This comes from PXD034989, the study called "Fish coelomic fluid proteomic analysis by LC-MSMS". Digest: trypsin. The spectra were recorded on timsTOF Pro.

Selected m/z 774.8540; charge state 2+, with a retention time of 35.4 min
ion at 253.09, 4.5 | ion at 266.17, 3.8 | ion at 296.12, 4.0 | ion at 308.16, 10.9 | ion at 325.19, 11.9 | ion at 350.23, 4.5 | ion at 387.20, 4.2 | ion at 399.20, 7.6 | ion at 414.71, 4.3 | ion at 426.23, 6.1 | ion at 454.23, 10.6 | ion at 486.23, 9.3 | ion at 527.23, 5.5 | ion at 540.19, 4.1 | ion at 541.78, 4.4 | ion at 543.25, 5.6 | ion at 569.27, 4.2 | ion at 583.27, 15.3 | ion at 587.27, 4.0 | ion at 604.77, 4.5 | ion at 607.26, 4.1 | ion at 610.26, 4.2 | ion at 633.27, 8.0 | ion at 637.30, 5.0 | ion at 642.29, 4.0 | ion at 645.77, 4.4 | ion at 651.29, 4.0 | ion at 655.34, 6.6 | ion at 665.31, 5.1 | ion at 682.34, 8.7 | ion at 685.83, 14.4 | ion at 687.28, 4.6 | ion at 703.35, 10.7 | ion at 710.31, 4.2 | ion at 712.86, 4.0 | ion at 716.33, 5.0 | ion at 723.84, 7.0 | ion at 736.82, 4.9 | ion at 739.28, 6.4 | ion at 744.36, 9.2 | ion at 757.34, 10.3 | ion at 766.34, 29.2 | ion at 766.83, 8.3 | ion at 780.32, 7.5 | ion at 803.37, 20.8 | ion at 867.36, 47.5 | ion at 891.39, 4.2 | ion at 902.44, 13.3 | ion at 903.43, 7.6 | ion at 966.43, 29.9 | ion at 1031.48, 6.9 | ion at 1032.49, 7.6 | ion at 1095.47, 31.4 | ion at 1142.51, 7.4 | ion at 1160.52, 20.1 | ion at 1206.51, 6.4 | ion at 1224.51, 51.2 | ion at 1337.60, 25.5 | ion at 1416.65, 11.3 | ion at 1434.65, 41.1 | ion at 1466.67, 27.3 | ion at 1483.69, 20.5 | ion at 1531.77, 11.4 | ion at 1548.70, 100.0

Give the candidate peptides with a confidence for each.
NPIEEVSFM[+15.9949]SHDK, probability 99%

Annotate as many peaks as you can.
* 1548.70 = precursor
* 1224.51 = y10
* 867.36 = y7
* 1434.65 = y12
* 1095.47 = y9
* 966.43 = y8
* 766.34 = precursor-NH3++
* 1337.60 = y11
* 803.37 = y7-CH4SO
* 1160.52 = y10-CH4SO
* 583.27 = b5
* 902.44 = y8-CH4SO
* 325.19 = b3
* 1416.65 = y12-H2O
* 308.16 = b3-NH3
* 454.23 = b4
* 486.23 = y4
* 682.34 = b6
* 633.27 = y5
* 399.20 = y3
* 1032.49 = y9-CH4SO iso1
* 1031.48 = y9-CH4SO
* 1206.51 = y10-H2O
* 665.31 = b6-NH3
* 716.33 = y6-CH4SO
* 253.09 = internal HD

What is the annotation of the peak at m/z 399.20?
The peak at m/z 399.20 is assigned to y3, which represents the last 3 residues (HDK), charge 1+.

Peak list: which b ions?
b3, b4, b5 and b6.